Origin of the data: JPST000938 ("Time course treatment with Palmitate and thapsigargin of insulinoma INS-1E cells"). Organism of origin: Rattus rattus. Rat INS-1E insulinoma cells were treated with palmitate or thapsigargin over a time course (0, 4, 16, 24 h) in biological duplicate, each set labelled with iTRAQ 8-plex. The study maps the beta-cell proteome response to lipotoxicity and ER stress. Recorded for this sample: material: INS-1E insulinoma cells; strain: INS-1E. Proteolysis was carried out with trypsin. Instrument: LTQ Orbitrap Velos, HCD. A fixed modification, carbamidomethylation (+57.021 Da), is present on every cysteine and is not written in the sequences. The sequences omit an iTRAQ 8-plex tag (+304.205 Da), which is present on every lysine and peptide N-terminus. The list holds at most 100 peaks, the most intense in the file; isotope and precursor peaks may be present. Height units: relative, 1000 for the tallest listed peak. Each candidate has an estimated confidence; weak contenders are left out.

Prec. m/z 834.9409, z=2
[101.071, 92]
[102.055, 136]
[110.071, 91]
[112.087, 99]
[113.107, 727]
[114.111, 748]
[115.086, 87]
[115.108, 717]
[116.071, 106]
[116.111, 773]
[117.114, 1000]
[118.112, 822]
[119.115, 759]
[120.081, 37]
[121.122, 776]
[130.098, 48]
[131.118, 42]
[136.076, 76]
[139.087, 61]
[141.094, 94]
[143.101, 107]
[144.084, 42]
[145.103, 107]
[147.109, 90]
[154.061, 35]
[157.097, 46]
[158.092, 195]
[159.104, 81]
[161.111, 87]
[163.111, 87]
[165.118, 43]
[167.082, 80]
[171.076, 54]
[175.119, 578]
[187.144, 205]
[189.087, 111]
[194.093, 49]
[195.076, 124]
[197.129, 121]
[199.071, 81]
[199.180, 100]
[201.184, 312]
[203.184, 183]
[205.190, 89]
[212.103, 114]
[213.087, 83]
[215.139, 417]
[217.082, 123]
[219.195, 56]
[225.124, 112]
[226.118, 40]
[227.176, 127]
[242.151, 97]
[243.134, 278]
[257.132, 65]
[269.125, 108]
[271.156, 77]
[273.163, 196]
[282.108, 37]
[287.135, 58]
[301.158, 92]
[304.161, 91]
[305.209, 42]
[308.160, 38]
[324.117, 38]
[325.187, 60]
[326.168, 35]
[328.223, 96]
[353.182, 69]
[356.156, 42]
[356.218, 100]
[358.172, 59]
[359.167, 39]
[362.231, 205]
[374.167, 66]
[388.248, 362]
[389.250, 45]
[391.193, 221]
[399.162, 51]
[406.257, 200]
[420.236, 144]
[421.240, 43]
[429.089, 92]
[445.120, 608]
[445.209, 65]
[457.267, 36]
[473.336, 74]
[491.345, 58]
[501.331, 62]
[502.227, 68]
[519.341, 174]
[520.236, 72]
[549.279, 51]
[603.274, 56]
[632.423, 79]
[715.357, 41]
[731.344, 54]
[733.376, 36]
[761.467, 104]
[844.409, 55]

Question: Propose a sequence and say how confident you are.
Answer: TLLELQM[+15.9949]ESER
Confidence: 0.99

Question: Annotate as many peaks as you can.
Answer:
immonium Q: 101.07
immonium E: 102.06
immonium R-NH3: 112.09
tag reporter: 113.11
tag reporter: 114.11
tag reporter: 115.11
tag reporter: 116.11
tag reporter: 117.11
tag reporter: 118.11
tag reporter: 119.12
tag reporter: 121.12
y1-NH3: 158.09
y1: 175.12
y2-NH3: 287.14
y2: 304.16
intact tag: 305.21
int. LLE: 356.22
y3-NH3: 374.17
y3: 391.19
b1: 406.26
a2: 491.35
b2-H2O: 501.33
y4-H2O: 502.23
b2: 519.34
y4: 520.24
y5-CH4SO: 603.27
b3: 632.42
b4: 761.47
y7-CH4SO: 844.41

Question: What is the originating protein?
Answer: GRB10 interacting GYF protein 1 (Gigyf1, A0ABK0LD97, Rattus norvegicus), residues 814 to 824.